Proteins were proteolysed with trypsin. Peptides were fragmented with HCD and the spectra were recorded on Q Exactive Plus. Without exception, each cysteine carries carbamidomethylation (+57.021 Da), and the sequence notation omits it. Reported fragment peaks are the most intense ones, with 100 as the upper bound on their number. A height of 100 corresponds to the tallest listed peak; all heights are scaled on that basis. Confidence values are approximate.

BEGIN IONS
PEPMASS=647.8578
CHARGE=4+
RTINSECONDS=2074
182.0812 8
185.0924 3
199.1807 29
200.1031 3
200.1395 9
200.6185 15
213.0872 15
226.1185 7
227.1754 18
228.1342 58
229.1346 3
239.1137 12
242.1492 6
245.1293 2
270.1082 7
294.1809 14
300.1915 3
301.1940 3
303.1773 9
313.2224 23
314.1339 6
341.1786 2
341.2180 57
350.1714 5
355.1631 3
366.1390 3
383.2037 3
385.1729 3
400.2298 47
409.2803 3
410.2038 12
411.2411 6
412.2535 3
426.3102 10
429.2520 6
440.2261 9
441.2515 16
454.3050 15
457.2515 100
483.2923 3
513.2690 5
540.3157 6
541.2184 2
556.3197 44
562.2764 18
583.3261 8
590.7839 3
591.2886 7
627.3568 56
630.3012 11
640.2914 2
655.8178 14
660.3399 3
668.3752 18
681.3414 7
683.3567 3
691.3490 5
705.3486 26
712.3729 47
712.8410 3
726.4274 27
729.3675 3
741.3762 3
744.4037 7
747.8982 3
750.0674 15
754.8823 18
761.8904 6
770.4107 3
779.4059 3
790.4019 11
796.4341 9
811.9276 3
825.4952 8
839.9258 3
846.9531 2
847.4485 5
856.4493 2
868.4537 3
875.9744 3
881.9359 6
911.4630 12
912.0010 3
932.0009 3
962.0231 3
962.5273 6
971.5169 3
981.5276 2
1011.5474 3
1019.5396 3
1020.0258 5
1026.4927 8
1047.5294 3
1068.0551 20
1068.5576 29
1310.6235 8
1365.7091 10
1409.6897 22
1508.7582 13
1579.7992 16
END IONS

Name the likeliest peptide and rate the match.
GGIIIPDTAKEKPQEGEVVAVGPGAR, probability 99%

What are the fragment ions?
y5 457.25
b3 228.13
b4 341.22
y7 627.36
y4 400.23
y21^3+ 712.37
y6 556.32
int II-CO 199.18
y21^2+ iso1 1068.56
y8 726.43
a4 313.22
y21^2+ 1068.06
int II 227.18
int PD 213.09
y22^3+ 750.07
b5 454.31
y4^2+ 200.62
y14 1365.71
a5 426.31
a3 200.14
y3 303.18
y5-NH3 440.23
y9 825.50
int PQ 226.12
int PDT 314.13
int PDTAK 513.27
y20^2+ 1019.54
y4-NH3 383.20
y14^2+ 683.36
int PDTA 385.17
int PD-CO 185.09
y16^2+ 811.93
y17^2+ 875.97
b18^2+ 932.00
int PQE 355.16
y19^2+ 962.02
int KEKP 483.29
b19^2+ 981.53
int PQEGEV 640.29

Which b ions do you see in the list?
b3, b4, b5, b18 and b19.

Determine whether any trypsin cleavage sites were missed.
Total missed: 1 (after K10).

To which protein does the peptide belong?
Co-chaperonin GroES (groES, B8H164), residues 23 to 48.

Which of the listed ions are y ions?
y3, y4, y5, y6, y7, y8, y9, y14, y16, y17, y19, y20, y21 and y22.